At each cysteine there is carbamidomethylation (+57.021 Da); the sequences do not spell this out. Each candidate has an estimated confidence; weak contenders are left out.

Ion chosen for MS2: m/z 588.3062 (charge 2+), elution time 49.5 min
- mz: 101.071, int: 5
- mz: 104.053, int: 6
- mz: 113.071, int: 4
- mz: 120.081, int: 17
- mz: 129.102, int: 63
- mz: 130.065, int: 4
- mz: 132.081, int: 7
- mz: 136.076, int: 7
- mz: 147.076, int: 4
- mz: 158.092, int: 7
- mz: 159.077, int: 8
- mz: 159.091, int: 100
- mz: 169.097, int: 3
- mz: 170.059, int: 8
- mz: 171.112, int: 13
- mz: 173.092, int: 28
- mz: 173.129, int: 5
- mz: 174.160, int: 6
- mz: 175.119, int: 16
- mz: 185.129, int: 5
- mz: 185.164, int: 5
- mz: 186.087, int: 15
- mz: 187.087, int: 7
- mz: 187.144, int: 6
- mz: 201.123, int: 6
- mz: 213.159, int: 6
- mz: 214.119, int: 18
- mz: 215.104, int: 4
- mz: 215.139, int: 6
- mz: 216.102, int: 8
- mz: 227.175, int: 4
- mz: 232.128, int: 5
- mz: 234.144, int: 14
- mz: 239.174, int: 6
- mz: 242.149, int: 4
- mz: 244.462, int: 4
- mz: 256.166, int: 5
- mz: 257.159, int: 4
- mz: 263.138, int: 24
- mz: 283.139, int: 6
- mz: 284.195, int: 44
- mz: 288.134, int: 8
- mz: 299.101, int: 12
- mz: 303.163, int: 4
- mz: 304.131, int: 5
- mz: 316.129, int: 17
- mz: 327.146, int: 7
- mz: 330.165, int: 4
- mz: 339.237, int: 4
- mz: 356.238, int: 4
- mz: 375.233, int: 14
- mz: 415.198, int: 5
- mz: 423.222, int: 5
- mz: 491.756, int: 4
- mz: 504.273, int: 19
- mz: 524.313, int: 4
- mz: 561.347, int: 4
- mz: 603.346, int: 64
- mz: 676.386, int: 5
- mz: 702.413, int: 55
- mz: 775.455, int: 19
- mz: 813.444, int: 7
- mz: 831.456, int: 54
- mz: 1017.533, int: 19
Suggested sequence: GTWEVVETVR (99%)
Monoisotopic mass: 1174.5982 Da | Precursor mass error: -0.3 ppm | Intensity explained: 49% | Backbone bonds with an ion: 7 of 9 | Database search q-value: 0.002 | Precursor neutral mass: 1174.598 Da
Interpreted peaks:
ion	m/z
imm(W)	159.091
y5	603.346
y6	702.413
y7	831.456
y4	504.273
y8	1017.533
int(WE)	316.129
y1	175.119
y3	375.233
b2	159.077
int(TW)	288.134
y7-H2O	813.444
y1-NH3	158.092
b3-H2O	327.146
int(TV)	201.123
int(TV-CO)	173.129
int(WEV)	415.198
int(VET)	330.165
y2-NH3	257.159

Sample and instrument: Cleaved with trypsin. Mass spectrometer used: Q Exactive.